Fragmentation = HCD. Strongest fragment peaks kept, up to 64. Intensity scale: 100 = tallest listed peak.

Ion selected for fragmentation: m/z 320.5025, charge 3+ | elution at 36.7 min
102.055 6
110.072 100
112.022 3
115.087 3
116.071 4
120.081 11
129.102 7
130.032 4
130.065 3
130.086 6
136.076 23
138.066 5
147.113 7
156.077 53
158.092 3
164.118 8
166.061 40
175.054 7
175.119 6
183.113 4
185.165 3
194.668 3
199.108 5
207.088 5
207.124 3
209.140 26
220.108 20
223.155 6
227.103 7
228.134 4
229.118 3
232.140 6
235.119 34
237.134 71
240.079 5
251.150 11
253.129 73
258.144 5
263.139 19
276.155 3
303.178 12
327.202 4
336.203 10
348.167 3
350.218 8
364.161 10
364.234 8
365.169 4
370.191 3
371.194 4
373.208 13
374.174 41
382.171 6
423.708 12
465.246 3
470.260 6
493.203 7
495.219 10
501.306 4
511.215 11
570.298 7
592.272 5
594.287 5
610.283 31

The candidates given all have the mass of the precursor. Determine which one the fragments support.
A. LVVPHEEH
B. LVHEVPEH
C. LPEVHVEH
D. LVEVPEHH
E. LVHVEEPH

Result: E, LVHVEEPH. b and y ions matched in the spectrum: 3 for A, 6 for B, 2 for C, 3 for D and 8 for E.

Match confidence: 99%
Ion assignments:
y1 156.077
y2 253.129
y3 382.171
y4 511.215
y5 610.283
y6^2+ 374.174
y7^2+ 423.708
b3 350.218
y1-H2O 138.066
y2-H2O 235.119
y3-H2O 364.161
y4-H2O 493.203
y5-H2O 592.272
y6-H2O^2+ 365.169
a2 185.165
int. EP-CO 199.108
int. VH-CO 209.140
int. EP 227.103
int. VE 229.118
int. VH 237.134
int. VHV 336.203
int. VHVE 465.246
int. HVEE 495.219
immonium E 102.055
immonium H 110.072